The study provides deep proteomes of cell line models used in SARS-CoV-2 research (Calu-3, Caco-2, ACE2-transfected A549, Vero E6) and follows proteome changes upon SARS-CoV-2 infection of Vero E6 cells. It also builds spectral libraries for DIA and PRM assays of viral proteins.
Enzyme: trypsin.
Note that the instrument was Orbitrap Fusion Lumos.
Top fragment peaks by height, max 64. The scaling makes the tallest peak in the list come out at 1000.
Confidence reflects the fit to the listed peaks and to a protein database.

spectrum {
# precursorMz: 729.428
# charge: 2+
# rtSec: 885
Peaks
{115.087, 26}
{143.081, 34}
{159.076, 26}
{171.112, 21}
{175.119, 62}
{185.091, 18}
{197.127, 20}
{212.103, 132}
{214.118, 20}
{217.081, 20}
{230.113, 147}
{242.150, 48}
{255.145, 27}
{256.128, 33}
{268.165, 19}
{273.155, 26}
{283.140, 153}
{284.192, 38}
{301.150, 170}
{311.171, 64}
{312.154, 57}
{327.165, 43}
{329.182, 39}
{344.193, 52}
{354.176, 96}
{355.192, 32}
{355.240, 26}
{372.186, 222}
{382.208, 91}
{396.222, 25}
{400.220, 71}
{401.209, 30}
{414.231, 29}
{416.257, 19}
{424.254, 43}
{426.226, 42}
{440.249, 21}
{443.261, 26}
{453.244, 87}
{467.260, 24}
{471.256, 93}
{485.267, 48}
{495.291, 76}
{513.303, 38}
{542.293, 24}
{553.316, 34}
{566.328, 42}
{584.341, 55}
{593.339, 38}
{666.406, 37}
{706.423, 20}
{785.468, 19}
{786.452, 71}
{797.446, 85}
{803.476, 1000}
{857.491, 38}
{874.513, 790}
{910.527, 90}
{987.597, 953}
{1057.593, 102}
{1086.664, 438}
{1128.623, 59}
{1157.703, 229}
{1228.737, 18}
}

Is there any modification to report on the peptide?
None to report.

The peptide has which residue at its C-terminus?
Arginine (R).

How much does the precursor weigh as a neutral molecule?
The m/z less the proton mass (1.00728), all multiplied by 2, is 1456.841 Da.

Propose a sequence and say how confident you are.
AASAAVLAPLGFTLR
Match confidence: almost certain
Not ruled out: none in contention

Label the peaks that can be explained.
| m/z | ion |
|---|---|
| 115.087 | a2 |
| 143.081 | b2 |
| 159.076 | internal AS |
| 171.112 | internal AV |
| 175.119 | y1 |
| 212.103 | b3-H2O |
| 230.113 | b3 |
| 242.150 | internal AAV |
| 268.165 | internal PLG |
| 273.155 | a4 |
| 283.140 | b4-H2O |
| 301.150 | b4 |
| 329.182 | internal SAAV |
| 344.193 | a5 |
| 354.176 | b5-H2O |
| 372.186 | b5 |
| 443.261 | a6 |
| 453.244 | b6-H2O |
| 471.256 | b6 |
| 566.328 | b7-H2O |
| 584.341 | b7 |
| 593.339 | y5 |
| 706.423 | y6 |
| 785.468 | y7-H2O |
| 786.452 | y7-NH3 |
| 803.476 | y7 |
| 857.491 | y8-NH3 |
| 874.513 | y8 |
| 987.597 | y9 |
| 1086.664 | y10 |
| 1157.703 | y11 |
| 1228.737 | y12 |

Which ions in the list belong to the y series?
y1, y5, y6, y7, y8, y9, y10, y11 and y12.

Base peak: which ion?
Ion: y7. m/z: 803.476. Corresponds to the last 7 residues (PLGFTLR), charge 1+.

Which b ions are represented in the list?
b2, b3, b4, b5, b6 and b7.

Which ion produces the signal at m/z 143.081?
That's b2 at m/z 143.081, in other words the first 2 residues (AA), charge 1+.